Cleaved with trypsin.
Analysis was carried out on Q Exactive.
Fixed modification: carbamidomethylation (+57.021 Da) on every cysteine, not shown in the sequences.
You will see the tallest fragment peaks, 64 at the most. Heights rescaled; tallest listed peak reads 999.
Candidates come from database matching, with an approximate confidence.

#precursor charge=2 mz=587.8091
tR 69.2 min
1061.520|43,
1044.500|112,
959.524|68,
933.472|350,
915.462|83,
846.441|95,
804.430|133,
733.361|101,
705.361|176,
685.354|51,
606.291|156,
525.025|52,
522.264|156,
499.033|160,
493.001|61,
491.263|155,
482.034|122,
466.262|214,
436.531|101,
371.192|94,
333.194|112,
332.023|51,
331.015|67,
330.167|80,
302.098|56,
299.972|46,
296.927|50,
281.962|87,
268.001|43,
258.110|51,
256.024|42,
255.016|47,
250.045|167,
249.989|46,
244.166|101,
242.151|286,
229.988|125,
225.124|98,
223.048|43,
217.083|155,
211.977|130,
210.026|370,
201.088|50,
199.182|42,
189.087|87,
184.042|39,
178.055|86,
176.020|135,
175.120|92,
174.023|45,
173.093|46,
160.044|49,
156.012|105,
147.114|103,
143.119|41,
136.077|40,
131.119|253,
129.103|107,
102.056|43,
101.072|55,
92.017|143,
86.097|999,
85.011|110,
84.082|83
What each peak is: Imm-K-NH3 = 84.08 | Imm-L/I = 86.10 | Imm-Q = 101.07 | Imm-E = 102.06 | y1-H2O = 129.10 | y1 = 147.11 | b2-NH3 = 225.12 | b2 = 242.15 | int(QE) = 258.11 | y2 = 333.19 | b3 = 371.19 | y4 = 491.26 | y9-H2O²⁺ = 522.26 | y5 = 606.29 | y6 = 705.36 | y7 = 804.43 | y8-H2O = 915.46 | y8 = 933.47 | y9-NH3 = 1044.50
First choice: IQEVVDGTWK 0.99
Modified residues: none
Chemical formula: C53H83N13O17
Cleavages seen: 7 of 9
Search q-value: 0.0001
Precursor neutral mass: 1173.604 Da
Order not fixed by the main ion series: I1-Q2, G7-T8